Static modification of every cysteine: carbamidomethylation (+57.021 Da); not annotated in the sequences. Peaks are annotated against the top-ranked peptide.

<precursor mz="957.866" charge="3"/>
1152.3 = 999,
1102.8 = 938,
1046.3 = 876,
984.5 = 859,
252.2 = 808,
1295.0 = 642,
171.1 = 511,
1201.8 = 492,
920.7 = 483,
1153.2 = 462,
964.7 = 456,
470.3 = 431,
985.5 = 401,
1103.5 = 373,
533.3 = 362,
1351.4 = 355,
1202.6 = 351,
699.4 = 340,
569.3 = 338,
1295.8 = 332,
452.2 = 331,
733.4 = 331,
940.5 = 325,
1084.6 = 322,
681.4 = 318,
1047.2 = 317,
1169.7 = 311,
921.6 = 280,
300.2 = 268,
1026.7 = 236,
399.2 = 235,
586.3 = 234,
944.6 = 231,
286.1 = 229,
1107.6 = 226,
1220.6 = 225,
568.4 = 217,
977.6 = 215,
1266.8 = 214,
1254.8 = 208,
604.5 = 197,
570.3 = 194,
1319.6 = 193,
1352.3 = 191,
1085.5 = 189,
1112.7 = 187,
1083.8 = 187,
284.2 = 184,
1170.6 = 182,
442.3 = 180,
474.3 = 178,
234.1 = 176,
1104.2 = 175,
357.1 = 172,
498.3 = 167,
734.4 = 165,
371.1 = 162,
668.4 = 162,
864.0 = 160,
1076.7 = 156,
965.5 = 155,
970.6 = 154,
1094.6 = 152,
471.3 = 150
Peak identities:
- 171.1: b2
- 234.1: y2-H2O
- 252.2: y2
- 284.2: b3
- 442.3: a5
- 452.2: b5-H2O
- 470.3: b5
- 471.3: b5 isotope
- 533.3: y5
- 569.3: b6
- 586.3: y6-H2O
- 604.5: y6
- 668.4: b7
- 681.4: b20³⁺
- 733.4: y7
- 734.4: y7 isotope
- 944.6: b9
- 964.7: y19²⁺
- 984.5: y10
- 985.5: y10 isotope
- 1046.3: y20²⁺
- 1094.6: y11-H2O
- 1102.8: y21²⁺
- 1112.7: y11
- 1152.3: y22²⁺
- 1201.8: y23²⁺
- 1295.0: y25²⁺
- 1319.6: y13-NH3
- 1351.4: y26²⁺
Candidates:
#1 AVLGEVVLYSGAR[Label:13C(6)15N(4)]PLSHQPGPEAPALPK[Label:13C(6)15N(2)] [secure, 99%]
Mods: a heavy SILAC label on R13 and a heavy SILAC label on K28
Chemical formula: C118[13C]12H209N29[15N]6O37
Monoisotopic mass: 2870.5773 Da
Share of listed intensity explained: 58%
Bond coverage: 14 of 27
From protein: Valine--tRNA ligase (VARS1, P26640)
Measured neutral mass: 2870.576 Da
Residues the ladder does not order: A1-V2, G4-E5, S10-H17, P19-G20, P24-L26, P27-K28

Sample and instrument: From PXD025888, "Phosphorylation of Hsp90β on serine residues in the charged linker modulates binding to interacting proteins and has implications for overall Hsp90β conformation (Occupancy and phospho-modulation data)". The biological material was derived from Homo sapiens. MS/MS acquired on Orbitrap Fusion. Fragment tolerance: 0.5 m/z.